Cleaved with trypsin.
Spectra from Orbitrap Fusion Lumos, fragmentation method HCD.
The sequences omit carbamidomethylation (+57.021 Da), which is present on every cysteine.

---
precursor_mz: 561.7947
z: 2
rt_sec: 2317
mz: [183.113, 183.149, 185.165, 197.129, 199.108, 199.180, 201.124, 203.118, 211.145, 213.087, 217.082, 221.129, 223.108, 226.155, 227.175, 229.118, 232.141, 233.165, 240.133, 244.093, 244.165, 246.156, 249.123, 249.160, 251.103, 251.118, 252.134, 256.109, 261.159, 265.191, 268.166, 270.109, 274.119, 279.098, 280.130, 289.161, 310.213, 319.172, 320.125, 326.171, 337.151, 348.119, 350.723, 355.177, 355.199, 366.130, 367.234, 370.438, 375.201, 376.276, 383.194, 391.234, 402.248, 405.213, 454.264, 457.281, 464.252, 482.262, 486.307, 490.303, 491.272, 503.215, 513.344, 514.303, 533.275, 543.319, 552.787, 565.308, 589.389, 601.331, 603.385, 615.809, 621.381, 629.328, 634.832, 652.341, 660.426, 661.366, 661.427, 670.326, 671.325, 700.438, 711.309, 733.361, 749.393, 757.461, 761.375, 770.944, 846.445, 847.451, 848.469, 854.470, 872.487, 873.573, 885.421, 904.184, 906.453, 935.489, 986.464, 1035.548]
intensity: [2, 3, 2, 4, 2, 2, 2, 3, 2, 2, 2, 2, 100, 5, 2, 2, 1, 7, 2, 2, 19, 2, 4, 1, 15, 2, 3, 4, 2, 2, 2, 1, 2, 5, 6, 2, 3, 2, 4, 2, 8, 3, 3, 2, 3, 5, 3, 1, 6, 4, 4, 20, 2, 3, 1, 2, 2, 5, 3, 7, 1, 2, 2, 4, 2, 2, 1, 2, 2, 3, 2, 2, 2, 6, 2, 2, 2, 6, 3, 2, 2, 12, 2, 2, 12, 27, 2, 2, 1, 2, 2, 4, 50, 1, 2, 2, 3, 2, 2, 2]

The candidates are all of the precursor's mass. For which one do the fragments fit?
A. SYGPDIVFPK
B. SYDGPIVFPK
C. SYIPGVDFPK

Option B. Matched b and y ions stand at 7 for A, 11 for B and 5 for C.

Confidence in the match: near certain, 99%
Peak identities:
PI-CO internal: 183.149
PI internal: 211.145
a2: 223.108
y2-H2O: 226.155
y2: 244.165
b2: 251.103
GPI internal: 268.166
DGP internal: 270.109
YD internal: 279.098
PIV internal: 310.213
b3-H2O: 348.119
y6++: 350.723
b3: 366.130
GPIV internal: 367.234
DGPI internal: 383.194
y3: 391.234
PIVF internal: 457.281
y4: 490.303
parent-H2O++: 552.787
y5: 603.385
y6: 700.438
y7: 757.461
y8-H2O: 854.470
y8: 872.487
y9: 1035.548